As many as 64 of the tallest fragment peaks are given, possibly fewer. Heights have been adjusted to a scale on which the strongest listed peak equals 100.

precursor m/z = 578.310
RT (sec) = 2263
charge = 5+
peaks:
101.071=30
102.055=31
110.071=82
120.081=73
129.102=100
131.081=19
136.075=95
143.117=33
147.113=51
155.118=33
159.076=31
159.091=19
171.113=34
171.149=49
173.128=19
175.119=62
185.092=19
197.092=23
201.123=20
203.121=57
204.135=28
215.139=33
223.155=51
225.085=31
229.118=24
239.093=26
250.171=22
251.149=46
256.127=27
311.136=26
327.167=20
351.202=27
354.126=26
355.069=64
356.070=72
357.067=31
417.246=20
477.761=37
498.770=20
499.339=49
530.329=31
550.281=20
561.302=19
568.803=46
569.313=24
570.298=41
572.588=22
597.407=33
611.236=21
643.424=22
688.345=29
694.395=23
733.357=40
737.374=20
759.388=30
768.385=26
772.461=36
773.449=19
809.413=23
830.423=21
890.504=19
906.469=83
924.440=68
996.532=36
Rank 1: QAQVVMHDQAPALIVAHSTVYEPVRK - 0.60; alternatively something unlisted - 0.40
Measured neutral mass: 2886.514 Da
Ions assigned: 129.102 y1-H2O+; 136.075 imm Y; 110.071 imm H; 147.113 y1+; 499.339 y4+; 102.055 imm E; 101.071 a1+; 311.136 b3-NH3+; 250.171 y4++; 890.504 y7+

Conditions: The protease here was trypsin. Which instrument? Q Exactive HF.